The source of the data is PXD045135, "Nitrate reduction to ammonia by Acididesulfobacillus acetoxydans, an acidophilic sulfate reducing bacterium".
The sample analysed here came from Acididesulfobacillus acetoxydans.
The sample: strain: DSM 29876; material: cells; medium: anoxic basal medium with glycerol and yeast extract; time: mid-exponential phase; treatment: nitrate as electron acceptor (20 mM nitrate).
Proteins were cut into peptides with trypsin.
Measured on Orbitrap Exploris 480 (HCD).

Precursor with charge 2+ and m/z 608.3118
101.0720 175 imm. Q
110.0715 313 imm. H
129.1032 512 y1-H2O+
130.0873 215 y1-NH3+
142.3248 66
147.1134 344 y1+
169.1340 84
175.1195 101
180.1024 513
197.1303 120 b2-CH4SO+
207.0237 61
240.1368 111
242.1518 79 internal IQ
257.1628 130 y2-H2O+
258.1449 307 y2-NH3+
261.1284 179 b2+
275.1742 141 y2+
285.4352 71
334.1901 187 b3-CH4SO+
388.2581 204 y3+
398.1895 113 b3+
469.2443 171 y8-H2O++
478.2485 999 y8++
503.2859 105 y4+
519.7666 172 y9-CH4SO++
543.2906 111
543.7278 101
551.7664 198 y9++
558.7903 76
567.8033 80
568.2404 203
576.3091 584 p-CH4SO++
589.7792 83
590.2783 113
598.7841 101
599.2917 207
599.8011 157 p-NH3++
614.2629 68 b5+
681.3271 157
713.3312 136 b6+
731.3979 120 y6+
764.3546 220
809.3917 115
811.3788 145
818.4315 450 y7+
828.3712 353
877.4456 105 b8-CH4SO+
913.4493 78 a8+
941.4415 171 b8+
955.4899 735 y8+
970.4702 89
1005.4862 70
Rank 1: LM(+15.99)HSEVDIQK [0.99]
PTMs: oxidation on M2
Formula: C51H86N14O18S
Theoretical neutral mass: 1214.5965 Da
Intensity explained: 69%
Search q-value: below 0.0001
Protein match: Antitoxin (DEACI_1997, A0A8S0WZZ1)
Position in protein: 59-68
Stretches of unproven order: none